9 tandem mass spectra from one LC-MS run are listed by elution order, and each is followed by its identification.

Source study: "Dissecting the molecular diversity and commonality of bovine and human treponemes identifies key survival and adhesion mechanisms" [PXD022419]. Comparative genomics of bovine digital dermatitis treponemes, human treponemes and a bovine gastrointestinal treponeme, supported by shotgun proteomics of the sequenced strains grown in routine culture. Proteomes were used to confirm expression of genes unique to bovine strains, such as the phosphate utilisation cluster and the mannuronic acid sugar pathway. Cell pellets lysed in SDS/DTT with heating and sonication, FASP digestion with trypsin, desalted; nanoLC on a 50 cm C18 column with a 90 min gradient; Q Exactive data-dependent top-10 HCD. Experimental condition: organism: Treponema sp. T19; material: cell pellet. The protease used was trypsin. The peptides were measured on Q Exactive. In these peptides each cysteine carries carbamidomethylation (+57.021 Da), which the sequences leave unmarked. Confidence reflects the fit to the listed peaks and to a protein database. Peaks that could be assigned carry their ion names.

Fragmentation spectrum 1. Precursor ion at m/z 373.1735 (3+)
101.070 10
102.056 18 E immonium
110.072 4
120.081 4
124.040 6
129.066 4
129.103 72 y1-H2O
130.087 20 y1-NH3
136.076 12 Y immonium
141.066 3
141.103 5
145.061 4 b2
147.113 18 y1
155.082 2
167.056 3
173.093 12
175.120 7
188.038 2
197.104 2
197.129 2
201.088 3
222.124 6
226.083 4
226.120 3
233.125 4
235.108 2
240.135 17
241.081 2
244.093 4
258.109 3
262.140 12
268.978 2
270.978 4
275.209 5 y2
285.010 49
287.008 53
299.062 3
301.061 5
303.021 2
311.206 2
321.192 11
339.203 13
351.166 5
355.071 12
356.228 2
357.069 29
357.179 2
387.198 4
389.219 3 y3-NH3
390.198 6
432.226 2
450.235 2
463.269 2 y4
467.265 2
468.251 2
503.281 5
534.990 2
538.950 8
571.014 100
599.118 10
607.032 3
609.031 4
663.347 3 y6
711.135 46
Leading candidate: SGM(ox)YAEGMKK, 85%
Mass error: +3.8 ppm; Bonds covered: 5 of 9; Protein: Lysine--tRNA ligase (lysS, A0AA87TFK7); Residues the ladder does not order: S1-G2, M3-Y4, A5-E6, G7-M8

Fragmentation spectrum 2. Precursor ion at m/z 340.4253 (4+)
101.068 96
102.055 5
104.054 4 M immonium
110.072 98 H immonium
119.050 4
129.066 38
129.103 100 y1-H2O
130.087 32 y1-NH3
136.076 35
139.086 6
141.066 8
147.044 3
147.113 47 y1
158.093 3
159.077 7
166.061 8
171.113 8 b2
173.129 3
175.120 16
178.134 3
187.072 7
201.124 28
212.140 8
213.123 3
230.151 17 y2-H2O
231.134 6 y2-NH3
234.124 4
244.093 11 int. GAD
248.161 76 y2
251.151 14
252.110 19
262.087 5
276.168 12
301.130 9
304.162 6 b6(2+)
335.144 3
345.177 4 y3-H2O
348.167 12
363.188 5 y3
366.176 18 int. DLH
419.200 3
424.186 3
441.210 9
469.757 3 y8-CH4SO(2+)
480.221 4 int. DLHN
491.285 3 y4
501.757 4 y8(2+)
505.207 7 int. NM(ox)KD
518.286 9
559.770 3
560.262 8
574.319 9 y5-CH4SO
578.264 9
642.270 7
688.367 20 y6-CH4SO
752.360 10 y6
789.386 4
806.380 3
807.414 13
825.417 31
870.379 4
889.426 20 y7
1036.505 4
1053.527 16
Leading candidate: LGADLHNM(ox)KDTK, 99%
Mass error: +4.5 ppm; Bonds covered: 8 of 11; Protein: Flavodoxin (HMPREF9195_00100, A0AA87TG06); Residues the ladder does not order: L1-G2, A3-D4, N7-M8

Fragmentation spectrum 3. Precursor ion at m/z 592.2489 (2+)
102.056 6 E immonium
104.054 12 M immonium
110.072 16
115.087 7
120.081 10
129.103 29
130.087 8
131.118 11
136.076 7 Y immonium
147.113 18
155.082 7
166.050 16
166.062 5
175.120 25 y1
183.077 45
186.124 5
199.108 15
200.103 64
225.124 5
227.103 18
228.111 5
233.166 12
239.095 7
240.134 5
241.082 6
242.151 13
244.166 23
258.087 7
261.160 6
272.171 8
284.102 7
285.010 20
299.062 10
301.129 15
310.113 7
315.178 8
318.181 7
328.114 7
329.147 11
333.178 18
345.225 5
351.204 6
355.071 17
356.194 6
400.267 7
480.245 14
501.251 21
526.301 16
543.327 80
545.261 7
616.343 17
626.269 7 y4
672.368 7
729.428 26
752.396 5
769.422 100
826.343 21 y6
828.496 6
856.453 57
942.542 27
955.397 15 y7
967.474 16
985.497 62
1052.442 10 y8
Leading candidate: MPEAEQCYR, 90%
Mass error: +2.9 ppm; Bonds covered: 5 of 8; Protein: Tetratricopeptide repeat protein (HMPREF9195_00764, A0AA87TFE4); Residues the ladder does not order: A4-E5, Q6-Y8

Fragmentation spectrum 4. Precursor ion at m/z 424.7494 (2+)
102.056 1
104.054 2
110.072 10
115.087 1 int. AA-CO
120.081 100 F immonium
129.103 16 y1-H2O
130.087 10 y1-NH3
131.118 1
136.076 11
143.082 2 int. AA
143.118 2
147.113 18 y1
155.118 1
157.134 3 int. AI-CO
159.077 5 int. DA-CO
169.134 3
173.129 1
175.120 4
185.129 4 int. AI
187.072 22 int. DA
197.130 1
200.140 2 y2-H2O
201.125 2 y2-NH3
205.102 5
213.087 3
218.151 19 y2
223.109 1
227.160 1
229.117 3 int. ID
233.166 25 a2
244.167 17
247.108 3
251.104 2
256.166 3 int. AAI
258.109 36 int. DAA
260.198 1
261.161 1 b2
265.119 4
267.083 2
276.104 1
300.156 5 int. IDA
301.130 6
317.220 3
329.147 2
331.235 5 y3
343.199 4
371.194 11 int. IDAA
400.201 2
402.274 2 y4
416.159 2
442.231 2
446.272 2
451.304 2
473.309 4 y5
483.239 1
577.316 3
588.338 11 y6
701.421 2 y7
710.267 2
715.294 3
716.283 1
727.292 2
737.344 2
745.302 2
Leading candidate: FIDAAIAK, 99%
Mass error: +4.6 ppm; Bonds covered: 7 of 7; Protein: UDP-N-acetylmuramyl-tripeptide synthetase (murE, A0AA87NQ43); Residues the ladder does not order: none

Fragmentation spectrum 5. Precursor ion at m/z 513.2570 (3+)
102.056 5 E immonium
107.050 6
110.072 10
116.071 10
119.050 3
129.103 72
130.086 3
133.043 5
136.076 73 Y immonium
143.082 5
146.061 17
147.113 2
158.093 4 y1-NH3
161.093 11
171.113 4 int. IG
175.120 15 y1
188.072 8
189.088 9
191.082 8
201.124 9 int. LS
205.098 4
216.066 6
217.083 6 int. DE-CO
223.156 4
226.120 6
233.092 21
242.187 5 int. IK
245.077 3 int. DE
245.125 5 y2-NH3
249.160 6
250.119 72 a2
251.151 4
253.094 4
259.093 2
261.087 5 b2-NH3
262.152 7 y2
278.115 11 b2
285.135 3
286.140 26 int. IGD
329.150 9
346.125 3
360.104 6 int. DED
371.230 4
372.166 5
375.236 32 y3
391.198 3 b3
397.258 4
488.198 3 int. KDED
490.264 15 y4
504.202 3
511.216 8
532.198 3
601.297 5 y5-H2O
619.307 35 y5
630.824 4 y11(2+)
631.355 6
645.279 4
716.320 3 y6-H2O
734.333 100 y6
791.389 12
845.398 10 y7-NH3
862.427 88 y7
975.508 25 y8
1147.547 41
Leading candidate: NYIGDIKDEDLSR, 99%
Mass error: +4.7 ppm; Bonds covered: 10 of 12; Protein: Nucleotide sugar dehydrogenase (HMPREF9195_00266, A0AA87NT00); Residues the ladder does not order: N1-Y2, G4-D5

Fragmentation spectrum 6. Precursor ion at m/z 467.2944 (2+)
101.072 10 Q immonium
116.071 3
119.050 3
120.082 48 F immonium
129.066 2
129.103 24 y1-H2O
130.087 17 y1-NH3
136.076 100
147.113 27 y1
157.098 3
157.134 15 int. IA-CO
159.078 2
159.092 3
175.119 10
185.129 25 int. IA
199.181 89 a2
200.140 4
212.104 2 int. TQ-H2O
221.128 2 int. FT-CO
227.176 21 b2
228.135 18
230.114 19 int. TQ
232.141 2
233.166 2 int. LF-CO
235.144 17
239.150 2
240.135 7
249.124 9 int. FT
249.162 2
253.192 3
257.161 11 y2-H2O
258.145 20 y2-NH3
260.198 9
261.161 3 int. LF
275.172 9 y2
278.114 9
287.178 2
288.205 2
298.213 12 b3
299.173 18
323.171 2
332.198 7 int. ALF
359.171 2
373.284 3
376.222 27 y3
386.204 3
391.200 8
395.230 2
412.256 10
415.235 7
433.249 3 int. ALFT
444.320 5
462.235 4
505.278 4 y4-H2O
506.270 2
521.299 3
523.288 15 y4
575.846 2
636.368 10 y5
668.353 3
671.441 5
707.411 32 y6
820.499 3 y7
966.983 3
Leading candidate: LIALFTQK, 99%
Mass error: +5.1 ppm; Bonds covered: 7 of 7; Protein: Alpha-D-phosphohexomutase alpha/beta/alpha domain-containing protein (HMPREF9195_00290, A0AA87TH41); Residues the ladder does not order: none

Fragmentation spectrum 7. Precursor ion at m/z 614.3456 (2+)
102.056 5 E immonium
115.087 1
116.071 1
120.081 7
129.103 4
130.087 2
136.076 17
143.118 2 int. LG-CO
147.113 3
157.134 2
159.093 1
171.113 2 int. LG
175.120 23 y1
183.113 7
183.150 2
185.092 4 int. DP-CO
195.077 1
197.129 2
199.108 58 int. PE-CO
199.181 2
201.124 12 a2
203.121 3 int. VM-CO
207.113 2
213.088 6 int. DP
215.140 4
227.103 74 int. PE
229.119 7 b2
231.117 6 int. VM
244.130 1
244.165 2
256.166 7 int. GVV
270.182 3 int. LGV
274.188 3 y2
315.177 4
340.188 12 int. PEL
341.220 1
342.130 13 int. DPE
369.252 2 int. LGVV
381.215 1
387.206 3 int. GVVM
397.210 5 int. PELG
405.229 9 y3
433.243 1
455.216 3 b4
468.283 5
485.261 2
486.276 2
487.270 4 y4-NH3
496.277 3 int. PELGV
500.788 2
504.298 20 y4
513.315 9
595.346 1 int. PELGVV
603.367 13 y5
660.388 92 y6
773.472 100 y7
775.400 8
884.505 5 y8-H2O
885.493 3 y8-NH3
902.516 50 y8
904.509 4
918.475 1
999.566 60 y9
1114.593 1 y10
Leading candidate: IDPELGVVMVR, 99%
Mass error: +6.0 ppm; Bonds covered: 10 of 10; Residues the ladder does not order: none

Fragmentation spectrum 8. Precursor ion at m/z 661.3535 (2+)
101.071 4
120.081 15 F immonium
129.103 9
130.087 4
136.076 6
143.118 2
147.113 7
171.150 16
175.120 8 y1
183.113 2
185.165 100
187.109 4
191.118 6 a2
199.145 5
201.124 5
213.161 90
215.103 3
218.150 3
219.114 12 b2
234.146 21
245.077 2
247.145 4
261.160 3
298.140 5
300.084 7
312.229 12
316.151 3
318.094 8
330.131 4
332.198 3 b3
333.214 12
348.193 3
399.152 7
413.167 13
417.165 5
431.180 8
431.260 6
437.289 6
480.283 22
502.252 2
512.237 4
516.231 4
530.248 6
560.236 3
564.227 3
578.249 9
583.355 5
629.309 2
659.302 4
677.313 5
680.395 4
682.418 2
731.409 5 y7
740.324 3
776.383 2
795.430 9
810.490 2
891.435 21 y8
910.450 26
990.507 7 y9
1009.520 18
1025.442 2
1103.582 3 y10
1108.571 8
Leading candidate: FALVCGAEVLSR, 90%
Mass error: +4.9 ppm; Bonds covered: 5 of 11; Protein: Beta-ketoacyl-[acyl-carrier-protein] synthase III (fabH, A0AA87NVR5); Residues the ladder does not order: F1-A2, G6-S11
Likely interfering peptide: VLVVDDSIFVSK (2+, m/z 660.88): y1 147.11, b2 213.16, y2 234.15, b3 312.23, y3 333.21, y4 480.28, y6 680.40, y7 795.43, y8 910.45, y9 1009.52

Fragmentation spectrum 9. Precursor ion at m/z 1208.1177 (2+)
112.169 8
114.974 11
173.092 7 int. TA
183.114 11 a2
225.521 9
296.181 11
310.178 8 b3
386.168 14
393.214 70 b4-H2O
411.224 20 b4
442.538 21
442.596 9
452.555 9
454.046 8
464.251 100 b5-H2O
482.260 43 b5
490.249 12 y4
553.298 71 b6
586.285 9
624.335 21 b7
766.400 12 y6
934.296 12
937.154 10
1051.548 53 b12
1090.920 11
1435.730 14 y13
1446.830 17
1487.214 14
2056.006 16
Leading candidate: (pyro)-QVVTAAADGALAGIWAGNYIDDIK, 90%
Mass error: +3.7 ppm; Bonds covered: 9 of 23; Protein: Thioredoxin reductase (HMPREF9195_02121, A0AA87TE86); Residues the ladder does not order: Q1-V3, D8-L11, G13-N18, Y19-I20, D21-K24